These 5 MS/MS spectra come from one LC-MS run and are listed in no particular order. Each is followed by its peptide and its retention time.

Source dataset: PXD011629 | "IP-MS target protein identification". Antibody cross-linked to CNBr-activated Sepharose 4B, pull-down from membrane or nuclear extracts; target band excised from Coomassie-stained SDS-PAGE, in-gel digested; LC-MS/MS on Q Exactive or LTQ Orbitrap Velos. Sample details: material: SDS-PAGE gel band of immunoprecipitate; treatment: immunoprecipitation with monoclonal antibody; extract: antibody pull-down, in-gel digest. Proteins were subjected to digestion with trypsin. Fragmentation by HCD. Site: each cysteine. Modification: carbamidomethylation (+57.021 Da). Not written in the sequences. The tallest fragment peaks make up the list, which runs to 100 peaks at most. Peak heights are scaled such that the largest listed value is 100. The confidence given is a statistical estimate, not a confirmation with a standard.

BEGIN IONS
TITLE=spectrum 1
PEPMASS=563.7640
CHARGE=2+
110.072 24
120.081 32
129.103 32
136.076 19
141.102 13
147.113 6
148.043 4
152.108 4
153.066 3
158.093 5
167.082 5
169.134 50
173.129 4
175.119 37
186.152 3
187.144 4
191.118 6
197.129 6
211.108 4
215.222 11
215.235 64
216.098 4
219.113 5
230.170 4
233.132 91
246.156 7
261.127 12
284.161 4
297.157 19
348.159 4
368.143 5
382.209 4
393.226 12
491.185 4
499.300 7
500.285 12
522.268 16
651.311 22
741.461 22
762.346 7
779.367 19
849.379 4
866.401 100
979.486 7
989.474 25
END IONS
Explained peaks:
y1 +R 175.119
y2 +A 246.156
y3 +F 393.226
y4 +E 522.268
y5 +E 651.311
y6 +Q 779.367
y7 +S 866.401
y8 +I 979.486
b2 +M(ox)I 261.127
b3 +S 348.159
y1-NH3 158.093
y6-NH3 762.346
y7-NH3 849.379
b2-CH4SO 197.129
b3-CH4SO 284.161
a2 233.132
internal-FA-CO 191.118
internal-SQ 216.098
internal-FA 219.113
F immonium 120.081
Sequences that fit:
* M(ox)ISQEEFAR (confidence 99%)
Recorded at 33.3 min

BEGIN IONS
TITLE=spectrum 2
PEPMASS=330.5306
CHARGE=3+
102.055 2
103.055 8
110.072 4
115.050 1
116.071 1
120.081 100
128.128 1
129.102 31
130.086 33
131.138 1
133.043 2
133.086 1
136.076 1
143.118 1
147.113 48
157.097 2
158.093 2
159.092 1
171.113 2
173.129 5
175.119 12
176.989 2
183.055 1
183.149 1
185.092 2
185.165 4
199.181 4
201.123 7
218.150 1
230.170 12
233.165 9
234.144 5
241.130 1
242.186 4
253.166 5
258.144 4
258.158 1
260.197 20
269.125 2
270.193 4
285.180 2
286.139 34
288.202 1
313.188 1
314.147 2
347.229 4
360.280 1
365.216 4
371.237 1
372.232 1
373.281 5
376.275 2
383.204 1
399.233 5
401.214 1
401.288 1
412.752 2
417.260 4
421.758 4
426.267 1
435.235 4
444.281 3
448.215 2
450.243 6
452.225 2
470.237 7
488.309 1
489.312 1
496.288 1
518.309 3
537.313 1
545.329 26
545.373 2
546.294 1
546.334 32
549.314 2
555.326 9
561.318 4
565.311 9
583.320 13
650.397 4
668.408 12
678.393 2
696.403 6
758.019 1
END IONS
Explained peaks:
y1 +K 147.113
y2 +L 260.197
y3 +S 347.229
y4 +P 444.281
y6 2+ +RE 365.216
y7 2+ +I 421.758
b3 +FIR 417.260
y1-H2O 129.102
y1-NH3 130.086
y2-H2O 242.186
y4-H2O 426.267
y7-H2O 2+ 412.752
a2 233.165
internal-REP 383.204
internal-IRE 399.233
internal-REPS 470.237
internal-IREP 496.288
E immonium 102.055
F immonium 120.081
Sequences that fit:
* FIREPSLK (confidence 99%)
Recorded at 34.0 min

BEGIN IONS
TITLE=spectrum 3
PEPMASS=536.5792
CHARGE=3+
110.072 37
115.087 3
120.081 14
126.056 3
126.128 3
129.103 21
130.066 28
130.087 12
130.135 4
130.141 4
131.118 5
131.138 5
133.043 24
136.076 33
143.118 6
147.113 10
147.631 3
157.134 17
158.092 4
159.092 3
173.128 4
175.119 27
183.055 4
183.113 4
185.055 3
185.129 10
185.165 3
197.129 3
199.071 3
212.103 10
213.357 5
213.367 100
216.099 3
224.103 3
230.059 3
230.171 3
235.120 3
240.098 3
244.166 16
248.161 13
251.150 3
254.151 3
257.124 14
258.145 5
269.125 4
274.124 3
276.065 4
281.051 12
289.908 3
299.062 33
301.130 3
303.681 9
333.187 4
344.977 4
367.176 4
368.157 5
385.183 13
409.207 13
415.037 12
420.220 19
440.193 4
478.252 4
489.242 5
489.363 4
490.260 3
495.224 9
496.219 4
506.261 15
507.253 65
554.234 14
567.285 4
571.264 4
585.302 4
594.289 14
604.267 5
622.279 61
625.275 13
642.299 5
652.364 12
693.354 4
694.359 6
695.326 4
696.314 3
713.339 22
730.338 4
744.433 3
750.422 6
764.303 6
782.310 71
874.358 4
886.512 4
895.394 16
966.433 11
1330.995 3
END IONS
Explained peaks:
y1 +R 175.119
y3 +SA 333.187
y4 +S 420.220
y5 +S 507.253
y6 +D 622.279
y7 +C 782.310
y8 +L 895.394
y9 +A 966.433
b3 +QGA 257.124
b4 +Q 385.183
b5 +W 571.264
b6 +A 642.299
b7 +A 713.339
y5-H2O 489.242
y6-H2O 604.267
y7-H2O 764.303
b3-NH3 240.098
b4-H2O 367.176
b4-NH3 368.157
b5-NH3 554.234
b6-NH3 625.275
b7-H2O 695.326
b7-NH3 696.314
a2 158.092
C(cam) immonium 133.043
W immonium 159.092
Sequences that fit:
* QGAQWAALCDSSSAR (confidence 99%)
Recorded at 40.4 min

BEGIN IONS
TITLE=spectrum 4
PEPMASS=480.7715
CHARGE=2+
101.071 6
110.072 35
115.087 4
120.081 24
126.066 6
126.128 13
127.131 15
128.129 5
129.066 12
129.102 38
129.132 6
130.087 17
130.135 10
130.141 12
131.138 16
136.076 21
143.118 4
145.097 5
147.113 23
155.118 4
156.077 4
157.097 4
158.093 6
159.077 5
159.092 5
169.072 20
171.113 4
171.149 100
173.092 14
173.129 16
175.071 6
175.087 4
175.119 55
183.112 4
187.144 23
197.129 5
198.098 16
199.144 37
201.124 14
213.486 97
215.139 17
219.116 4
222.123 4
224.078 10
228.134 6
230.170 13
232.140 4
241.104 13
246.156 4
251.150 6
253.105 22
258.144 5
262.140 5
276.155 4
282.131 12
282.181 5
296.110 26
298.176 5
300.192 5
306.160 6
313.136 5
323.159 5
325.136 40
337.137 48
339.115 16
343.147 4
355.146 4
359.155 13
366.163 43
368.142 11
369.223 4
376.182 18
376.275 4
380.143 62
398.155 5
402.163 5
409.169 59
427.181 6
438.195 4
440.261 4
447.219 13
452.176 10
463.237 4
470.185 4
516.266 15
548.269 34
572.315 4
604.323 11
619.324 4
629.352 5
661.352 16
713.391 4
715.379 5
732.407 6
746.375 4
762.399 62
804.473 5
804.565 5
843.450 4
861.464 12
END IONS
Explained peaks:
y1 +K 147.113
y2 +D 262.140
y3 +N 376.182
y4 +A 447.219
y5 +T 548.269
y6 +L 661.352
y7 +T 762.399
y8 +V 861.464
b2 +VV 199.144
b3 +T 300.192
y1-H2O 129.102
y1-NH3 130.087
y3-NH3 359.155
y8-H2O 843.450
b3-H2O 282.181
a2 171.149
internal-TAND 402.163
Sequences that fit:
* VVTLTANDK (confidence 99%)
Recorded at 30.6 min

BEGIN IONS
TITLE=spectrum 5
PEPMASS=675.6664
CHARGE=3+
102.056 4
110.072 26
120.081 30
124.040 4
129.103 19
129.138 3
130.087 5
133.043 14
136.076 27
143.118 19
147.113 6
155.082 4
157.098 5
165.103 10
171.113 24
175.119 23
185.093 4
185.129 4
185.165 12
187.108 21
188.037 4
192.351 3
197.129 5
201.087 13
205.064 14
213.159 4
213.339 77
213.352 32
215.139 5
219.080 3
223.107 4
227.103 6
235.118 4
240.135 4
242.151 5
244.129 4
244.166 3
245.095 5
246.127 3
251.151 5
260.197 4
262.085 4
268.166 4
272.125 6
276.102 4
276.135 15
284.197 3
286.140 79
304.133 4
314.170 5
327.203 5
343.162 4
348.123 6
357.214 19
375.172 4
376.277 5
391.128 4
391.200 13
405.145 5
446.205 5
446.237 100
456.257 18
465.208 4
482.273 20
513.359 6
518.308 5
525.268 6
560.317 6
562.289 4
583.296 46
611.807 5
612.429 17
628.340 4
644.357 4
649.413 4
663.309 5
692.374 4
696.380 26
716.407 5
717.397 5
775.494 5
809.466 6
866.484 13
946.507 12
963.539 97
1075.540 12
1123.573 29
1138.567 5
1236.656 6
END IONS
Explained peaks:
y1 +R 175.119
y4 +PSS 446.237
y5 +H 583.296
y6 +L 696.380
y7 +L 809.466
y8 +G 866.484
y9 +P 963.539
y9 2+ 482.273
y10 +C 1123.573
y10 2+ 562.289
y11 +L 1236.656
b2 +LG 171.113
b3 +D 286.140
y9-NH3 946.507
b6-CH4SO 525.268
a2 143.118
internal-VG-CO 129.103
internal-PG 155.082
internal-VG 157.098
internal-PS 185.093
internal-AE 201.087
internal-GM(ox) 205.064
internal-M(ox)A 219.080
internal-HP 235.118
internal-LH 251.151
internal-PGL 268.166
internal-GDV 272.125
internal-GM(ox)A 276.102
internal-GLL 284.197
internal-VGM(ox) 304.133
internal-AEL 314.170
internal-M(ox)AE 348.123
internal-VGM(ox)A 375.172
internal-GM(ox)AE 405.145
internal-PGLLH 518.308
E immonium 102.056
H immonium 110.072
C(cam) immonium 133.043
Sequences that fit:
* LGDVGM(ox)AELCPGLLHPSSR (confidence 99%)
Recorded at 45.4 min